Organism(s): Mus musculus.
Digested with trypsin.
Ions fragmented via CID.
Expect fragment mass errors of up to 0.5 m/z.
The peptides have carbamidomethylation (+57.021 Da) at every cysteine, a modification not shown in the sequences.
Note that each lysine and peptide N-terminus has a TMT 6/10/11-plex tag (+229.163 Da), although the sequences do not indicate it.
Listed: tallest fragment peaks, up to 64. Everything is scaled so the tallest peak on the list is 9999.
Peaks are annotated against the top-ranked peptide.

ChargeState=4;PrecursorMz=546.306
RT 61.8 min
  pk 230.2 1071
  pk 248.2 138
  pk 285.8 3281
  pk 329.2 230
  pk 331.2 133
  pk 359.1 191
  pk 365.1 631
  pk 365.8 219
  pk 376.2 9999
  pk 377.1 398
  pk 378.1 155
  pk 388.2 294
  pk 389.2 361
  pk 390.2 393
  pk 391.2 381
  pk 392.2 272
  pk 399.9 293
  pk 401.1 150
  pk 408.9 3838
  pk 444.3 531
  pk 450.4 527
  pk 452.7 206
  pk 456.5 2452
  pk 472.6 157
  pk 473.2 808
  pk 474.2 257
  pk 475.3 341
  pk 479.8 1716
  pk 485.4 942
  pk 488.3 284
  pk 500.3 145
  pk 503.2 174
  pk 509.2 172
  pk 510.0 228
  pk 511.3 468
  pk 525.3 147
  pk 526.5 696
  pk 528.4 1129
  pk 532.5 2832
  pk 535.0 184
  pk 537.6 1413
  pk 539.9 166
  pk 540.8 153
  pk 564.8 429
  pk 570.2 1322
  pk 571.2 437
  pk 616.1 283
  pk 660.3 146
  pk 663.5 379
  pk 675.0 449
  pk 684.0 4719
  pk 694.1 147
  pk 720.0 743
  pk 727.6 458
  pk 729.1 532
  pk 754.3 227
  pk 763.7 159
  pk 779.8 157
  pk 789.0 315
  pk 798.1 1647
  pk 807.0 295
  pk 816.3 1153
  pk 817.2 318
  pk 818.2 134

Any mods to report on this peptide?
No, none to report.

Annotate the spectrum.
376.2 y1 +K
473.2 y2 +P
570.2 y3 +P
285.8 y3++
684.0 y11++
616.1 b4
816.3 b6 +LS
408.9 b6++
377.1 y1 isotope
474.2 y2 isotope
571.2 y3 isotope
817.2 b6 isotope

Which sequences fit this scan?
SPSDLSPESPVLSSPPK (99%)

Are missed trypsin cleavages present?
The peptide contains none.

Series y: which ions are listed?
y1, y2, y3 and y11.